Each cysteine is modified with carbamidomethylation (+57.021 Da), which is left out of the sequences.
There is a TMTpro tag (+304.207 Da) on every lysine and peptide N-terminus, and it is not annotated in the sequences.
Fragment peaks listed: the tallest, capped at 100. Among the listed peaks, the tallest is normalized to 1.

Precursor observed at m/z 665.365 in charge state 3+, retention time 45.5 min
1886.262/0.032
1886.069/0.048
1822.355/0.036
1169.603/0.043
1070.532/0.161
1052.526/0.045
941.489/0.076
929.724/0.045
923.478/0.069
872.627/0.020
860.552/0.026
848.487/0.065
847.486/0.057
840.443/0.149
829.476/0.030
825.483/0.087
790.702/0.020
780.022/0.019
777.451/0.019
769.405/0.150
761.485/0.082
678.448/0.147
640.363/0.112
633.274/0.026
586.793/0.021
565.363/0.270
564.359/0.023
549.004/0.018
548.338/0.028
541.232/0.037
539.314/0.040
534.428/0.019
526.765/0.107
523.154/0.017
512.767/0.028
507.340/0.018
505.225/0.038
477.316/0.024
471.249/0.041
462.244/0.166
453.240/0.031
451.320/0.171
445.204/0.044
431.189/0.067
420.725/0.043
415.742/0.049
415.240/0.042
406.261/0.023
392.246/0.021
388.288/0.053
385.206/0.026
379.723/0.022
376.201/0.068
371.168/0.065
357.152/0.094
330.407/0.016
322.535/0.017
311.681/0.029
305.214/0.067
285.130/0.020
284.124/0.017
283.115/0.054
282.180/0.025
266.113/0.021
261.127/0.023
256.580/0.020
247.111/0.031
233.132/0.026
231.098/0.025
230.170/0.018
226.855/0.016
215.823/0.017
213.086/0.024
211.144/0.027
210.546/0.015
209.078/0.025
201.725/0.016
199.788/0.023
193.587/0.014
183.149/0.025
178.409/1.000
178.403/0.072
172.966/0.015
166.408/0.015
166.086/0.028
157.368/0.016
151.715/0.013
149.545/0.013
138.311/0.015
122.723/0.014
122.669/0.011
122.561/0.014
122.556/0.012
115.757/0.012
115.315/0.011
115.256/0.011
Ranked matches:
* SFTEATEVM[Oxidation]LNK (secure, 99%)
Monoisotopic mass: 1993.0687 Da; Matched intensity: 34%; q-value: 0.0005; Species: Homo sapiens
Identified fragments: [(565.363, "y2"), (451.320, "y1"), (1070.532, "b7"), (769.405, "b4"), (840.443, "b5"), (678.448, "y3"), (640.363, "b3"), (825.483, "y4"), (761.485, "y4-CH4SO"), (941.489, "b6"), (923.478, "b6-H2O"), (305.214, "tag ion"), (1052.526, "b7-H2O"), (1169.603, "b8"), (539.314, "b2"), (548.338, "y2-NH3"), (860.552, "y5-CH4SO"), (392.246, "b1")]

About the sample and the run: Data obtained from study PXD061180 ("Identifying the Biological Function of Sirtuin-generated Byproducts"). Organism(s): Homo sapiens. The sample: strain: HCT116; material: cell lysate; extract: soluble fraction after 48-58 °C heat gradient; multiplexed treatments: water control, O-acetyl-ADP-ribose, ADP-ribose, nicotinamide, NAD, AMP (1 mM each). Enzymatic digestion was performed using trypsin. Fragmentation: HCD; instrument: Orbitrap Fusion Lumos.